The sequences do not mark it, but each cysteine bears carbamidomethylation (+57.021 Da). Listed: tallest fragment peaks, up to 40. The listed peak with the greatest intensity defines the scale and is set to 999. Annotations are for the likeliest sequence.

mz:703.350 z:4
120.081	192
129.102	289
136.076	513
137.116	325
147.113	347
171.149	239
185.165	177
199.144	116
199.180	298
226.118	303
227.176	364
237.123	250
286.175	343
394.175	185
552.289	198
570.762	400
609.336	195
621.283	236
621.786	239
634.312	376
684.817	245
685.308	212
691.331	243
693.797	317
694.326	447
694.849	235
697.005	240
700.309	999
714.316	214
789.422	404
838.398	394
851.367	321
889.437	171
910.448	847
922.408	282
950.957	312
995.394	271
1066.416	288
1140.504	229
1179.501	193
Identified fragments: y1 +K (147.113), y6 (714.316), y7 +H (851.367), y8 +A (922.408), y10 +FA (1140.504), y10 2+ (570.762), y11 2+ +T (621.283), y1-H2O (129.102), y12-H2O 2+ (693.797), immonium F (120.081), immonium Y (136.076), y11 2+ isotope (621.786)
Peptide call: KGIYKGDRESSGKYTFAAHMDGTYK - 0.90
Calculated monoisotopic mass: 2809.3494 Da
Protein match: Transmembrane emp24 domain-containing protein 2 (TMED2, Q15363)
Position in protein: 67-91
Measured neutral mass: 2809.371 Da
Order taken from the database: K1-Y14, F16-A17, M20-Y24

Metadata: This sample is of Homo sapiens origin. Fragmentation | HCD.